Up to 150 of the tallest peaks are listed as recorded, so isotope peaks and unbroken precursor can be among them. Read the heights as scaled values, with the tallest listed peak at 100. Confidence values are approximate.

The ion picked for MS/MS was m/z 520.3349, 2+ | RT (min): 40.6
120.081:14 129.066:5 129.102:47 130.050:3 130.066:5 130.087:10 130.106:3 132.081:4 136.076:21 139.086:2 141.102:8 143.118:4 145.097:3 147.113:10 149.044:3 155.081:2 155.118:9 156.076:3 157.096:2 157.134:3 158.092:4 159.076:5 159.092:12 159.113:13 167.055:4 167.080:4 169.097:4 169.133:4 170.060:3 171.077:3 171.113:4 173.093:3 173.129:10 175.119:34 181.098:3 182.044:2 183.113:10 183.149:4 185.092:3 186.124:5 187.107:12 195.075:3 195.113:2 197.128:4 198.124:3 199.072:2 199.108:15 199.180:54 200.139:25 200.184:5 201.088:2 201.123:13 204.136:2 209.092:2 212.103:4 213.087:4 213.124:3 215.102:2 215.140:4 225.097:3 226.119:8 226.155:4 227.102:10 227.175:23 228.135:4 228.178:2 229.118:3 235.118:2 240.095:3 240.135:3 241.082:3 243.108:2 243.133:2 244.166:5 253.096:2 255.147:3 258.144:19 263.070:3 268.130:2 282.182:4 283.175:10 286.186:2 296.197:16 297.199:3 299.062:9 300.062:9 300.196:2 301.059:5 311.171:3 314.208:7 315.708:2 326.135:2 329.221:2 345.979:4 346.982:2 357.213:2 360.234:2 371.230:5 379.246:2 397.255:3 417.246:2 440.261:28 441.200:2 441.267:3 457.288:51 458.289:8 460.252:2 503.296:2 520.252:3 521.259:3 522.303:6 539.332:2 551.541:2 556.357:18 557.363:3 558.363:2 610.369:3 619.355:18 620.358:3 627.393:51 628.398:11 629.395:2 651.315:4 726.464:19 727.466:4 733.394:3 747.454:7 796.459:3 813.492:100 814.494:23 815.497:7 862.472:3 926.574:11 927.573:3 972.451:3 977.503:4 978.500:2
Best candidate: ILSVAVPGKR (low, 50%); or LLSVAVPGKR (low, 50%)
Neutral mass: 1038.655 Da
Assignments (first sequence): 175.12 y1+, 360.23 y3+, 457.29 y4+, 556.36 y5+, 627.39 y6+, 726.46 y7+, 813.49 y8+, 926.57 y9+, 227.18 b2+, 314.21 b3+, 158.09 y1-NH3+, 286.19 y2-NH3+, 440.26 y4-NH3+, 539.33 y5-NH3+, 610.37 y6-NH3+, 296.20 b3-H2O+, 199.18 a2+, 143.12 int(VA-CO), 155.08 int(PG), 159.11 int(SV-CO), 169.10 int(SV-H2O), 169.13 int(VP-CO), 171.11 int(VA), 173.13 int(LS-CO), 183.11 int(LS-H2O), 186.12 int(GK), 187.11 int(SV), 197.13 int(VP), 201.12 int(LS), 240.14 int(SVA-H2O), 258.14 int(SVA), 283.18 int(PGK), 357.21 int(SVAV), 371.23 int(LSVA), 200.18 a2+ isotope, 228.18 b2+ isotope, 297.20 b3-H2O+ isotope, 441.27 y4-NH3+ isotope, 458.29 y4+ isotope, 557.36 y5+ isotope, 558.36 y5+ 2nd isotope, 628.40 y6+ isotope, 727.47 y7+ isotope, 814.49 y8+ isotope, 815.50 y8+ 2nd isotope, 927.57 y9+ isotope

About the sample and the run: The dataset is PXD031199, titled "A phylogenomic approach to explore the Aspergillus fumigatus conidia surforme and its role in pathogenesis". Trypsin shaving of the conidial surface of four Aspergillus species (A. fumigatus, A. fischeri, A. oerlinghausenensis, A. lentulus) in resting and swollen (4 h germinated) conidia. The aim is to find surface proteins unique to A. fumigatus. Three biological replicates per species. The sample: material: conidial surface peptides (trypsin shaving); medium: potato dextrose agar. Digestion enzyme: trypsin. MS/MS acquired on Q Exactive HF.